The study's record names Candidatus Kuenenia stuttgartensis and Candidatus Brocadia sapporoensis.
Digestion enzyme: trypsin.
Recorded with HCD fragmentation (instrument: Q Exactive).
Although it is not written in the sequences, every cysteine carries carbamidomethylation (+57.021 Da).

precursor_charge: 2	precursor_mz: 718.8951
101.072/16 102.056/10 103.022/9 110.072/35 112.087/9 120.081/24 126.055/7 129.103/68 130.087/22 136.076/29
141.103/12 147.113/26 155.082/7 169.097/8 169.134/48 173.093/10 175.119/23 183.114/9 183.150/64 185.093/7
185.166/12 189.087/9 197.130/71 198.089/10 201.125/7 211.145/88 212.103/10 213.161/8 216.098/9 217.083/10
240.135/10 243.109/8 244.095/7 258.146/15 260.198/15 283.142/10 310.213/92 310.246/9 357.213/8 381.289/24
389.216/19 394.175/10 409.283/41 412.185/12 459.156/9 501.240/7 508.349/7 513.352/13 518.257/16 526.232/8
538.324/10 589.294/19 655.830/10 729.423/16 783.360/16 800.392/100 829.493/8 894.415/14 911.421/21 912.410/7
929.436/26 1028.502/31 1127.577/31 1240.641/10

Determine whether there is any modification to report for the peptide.
No, nothing to report.

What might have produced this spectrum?
VPIVVEPNAENQK
Certainty: very strong

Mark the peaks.
800.392	y_7
310.213	b_3
211.145	PI internal
197.130	b_2
129.103	y_1-H2O
183.150	PI-CO internal
169.134	a_2
409.283	b_4
1127.577	y_10
1028.502	y_9
929.436	y_8
147.113	y_1
381.289	a_4
130.087	y_1-NH3
911.421	y_8-H2O
389.216	y_3
589.294	y_5
783.360	y_7-NH3
518.257	y_4
101.072	imm. Q
258.146	y_2-NH3
412.185	EPNA internal
185.166	IV-CO internal
212.103	PN internal
1240.641	y_11
283.142	PNA internal
538.324	PIVVE internal
102.056	imm. E
216.098	EN-CO internal
213.161	IV internal
243.109	NQ internal
244.095	EN internal
501.240	y_4-NH3
508.349	b_5
912.410	y_8-NH3

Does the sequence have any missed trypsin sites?
Missed sites: 0.

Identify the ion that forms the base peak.
What appears at m/z 800.392 is y_7, namely the last 7 residues (PNAENQK), charge 1+.